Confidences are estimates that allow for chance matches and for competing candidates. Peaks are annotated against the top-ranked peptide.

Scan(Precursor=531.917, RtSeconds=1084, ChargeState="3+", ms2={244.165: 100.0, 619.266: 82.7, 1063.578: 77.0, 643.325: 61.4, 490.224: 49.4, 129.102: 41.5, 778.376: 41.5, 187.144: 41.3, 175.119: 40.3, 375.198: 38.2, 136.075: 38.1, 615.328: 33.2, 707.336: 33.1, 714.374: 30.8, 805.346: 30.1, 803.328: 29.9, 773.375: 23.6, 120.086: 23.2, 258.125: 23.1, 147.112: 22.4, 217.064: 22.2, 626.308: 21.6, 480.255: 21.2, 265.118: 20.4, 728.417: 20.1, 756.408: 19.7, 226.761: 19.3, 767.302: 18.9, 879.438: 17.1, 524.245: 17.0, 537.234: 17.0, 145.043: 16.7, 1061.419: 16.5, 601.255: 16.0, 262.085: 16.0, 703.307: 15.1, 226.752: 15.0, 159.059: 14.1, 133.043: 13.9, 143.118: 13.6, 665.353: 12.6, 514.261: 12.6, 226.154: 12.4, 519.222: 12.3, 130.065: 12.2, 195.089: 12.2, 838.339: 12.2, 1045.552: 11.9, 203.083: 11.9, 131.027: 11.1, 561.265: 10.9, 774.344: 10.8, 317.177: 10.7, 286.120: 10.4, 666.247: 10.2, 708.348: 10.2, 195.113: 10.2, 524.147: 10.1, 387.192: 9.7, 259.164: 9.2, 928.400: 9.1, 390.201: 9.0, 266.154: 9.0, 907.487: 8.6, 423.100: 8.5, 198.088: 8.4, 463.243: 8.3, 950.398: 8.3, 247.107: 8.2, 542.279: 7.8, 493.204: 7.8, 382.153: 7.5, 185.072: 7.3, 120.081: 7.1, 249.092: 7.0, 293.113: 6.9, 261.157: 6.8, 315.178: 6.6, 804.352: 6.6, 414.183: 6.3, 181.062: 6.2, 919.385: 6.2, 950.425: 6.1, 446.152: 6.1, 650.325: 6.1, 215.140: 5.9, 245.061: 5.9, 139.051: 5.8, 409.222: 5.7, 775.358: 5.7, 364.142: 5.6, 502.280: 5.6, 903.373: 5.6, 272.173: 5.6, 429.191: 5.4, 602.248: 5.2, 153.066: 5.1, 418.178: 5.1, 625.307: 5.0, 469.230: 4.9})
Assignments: 147.112 [y1+], 244.165 [y2+], 519.222 [y4+], 666.247 [y5+], 767.302 [y6+], 838.339 [y7+], 215.140 [b2+], 409.222 [b4+], 480.255 [b5+], 643.325 [b6+], 756.408 [b7+], 129.102 [y1-H2O+], 226.154 [y2-H2O+], 703.307 [y6-CH4SO+], 774.344 [y7-CH4SO+], 625.307 [b6-H2O+], 187.144 [a2+], 423.100 [internal M[+15.9949]C[+57.0215]D], 524.147 [internal TM[+15.9949]C[+57.0215]D], 133.043 [imm C(cam)], 136.075 [imm Y]
Peptide call: TLGHAYIATM[+15.9949]C[+57.0215]DPK (confidence 99%)
PTMs: oxidation on M10 and carbamidomethylation on C11
Molecular formula: C68H108N18O22S2
Explained intensity: 29%
Cleavages seen: 10 of 13
From protein: Snake venom metalloproteinase (A0A1L8D646)
Residues: 301-314
Neutral mass: 1592.729 Da
Specificity: one end was not made by the enzyme

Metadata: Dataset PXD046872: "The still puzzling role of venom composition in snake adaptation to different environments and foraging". Recorded for this sample: material: venom (pooled per species); extract: in-solution tryptic digest (FASP); setting: wild-caught, Amazon rainforest. Proteolysis: trypsin. For these measurements the instrument was Orbitrap Exploris 480.